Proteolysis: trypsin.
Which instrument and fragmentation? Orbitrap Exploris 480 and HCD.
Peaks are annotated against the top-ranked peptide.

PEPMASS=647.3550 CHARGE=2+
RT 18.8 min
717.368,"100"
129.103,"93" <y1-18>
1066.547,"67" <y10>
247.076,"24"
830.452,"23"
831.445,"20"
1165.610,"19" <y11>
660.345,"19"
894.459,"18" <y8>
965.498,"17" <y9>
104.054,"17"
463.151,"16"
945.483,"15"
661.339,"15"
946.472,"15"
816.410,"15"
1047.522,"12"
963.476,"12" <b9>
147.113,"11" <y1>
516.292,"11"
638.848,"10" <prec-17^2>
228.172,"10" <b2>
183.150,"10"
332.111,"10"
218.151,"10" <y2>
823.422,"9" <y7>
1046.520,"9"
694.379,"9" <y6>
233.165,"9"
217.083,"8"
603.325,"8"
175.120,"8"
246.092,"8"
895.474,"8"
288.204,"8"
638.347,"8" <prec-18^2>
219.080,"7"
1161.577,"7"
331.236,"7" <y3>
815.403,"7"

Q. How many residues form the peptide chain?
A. Peptide length = 12 residues.

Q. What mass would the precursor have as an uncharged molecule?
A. Taking the proton mass 1.00728 off the m/z and then multiplying by 2 gives 1292.695 Da.

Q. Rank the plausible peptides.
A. KVTAAEAYELAK
Confidence in the match: 90%